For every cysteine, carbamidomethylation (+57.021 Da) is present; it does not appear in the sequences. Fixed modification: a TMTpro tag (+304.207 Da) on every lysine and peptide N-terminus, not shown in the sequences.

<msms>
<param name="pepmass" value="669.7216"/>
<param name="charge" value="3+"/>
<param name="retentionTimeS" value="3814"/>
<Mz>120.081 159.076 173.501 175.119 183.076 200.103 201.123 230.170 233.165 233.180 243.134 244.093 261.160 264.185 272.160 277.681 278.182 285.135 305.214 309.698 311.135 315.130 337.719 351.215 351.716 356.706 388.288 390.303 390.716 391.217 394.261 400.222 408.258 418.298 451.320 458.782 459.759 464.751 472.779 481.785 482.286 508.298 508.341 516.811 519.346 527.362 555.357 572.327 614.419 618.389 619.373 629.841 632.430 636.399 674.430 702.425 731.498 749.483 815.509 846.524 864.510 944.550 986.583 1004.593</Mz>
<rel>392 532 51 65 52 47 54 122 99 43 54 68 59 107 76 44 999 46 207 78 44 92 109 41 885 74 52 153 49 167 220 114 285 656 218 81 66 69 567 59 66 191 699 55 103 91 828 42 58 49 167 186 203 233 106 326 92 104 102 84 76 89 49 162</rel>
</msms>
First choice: IHFIEAQDLQGK
Probability correct: 99%
Modified residues: only the fixed ones; Elemental formula: C79[13C]14H149N19[15N]4O25; Monoisotopic mass: 2006.1446 Da; Species: Rattus norvegicus; Stretches of unproven order: none
Annotation: 278.18 [b2^2], 351.72 [b3^2], 555.36 [b2], 508.34 [y2], 418.30 [b1], 472.78 [b5^2], 120.08 [imm(F)], 702.43 [b3], 408.26 [b4^2], 636.40 [y3], 451.32 [y1], 305.21 [intact tag], 508.30 [b6^2], 629.84 [b8^2], 619.37 [y3-NH3], 390.30 [a1], 674.43 [a3], 749.48 [y4], 815.51 [b4], 233.17 [internal-FI-CO], 315.13 [internal-AQD], 527.36 [a2], 944.55 [b5], 864.51 [y5], 244.09 [internal-QD], 261.16 [internal-FI], 243.13 [internal-IE], 618.39 [y3-H2O], 200.10 [internal-AQ], 285.14 [internal-HF], 572.33 [b7^2]

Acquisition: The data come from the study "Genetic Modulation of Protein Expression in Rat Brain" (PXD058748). Species of origin: Rattus norvegicus. The sample: material: whole brain. Protein cleavage by trypsin. MS2 spectra: HCD, acquired on Orbitrap Fusion.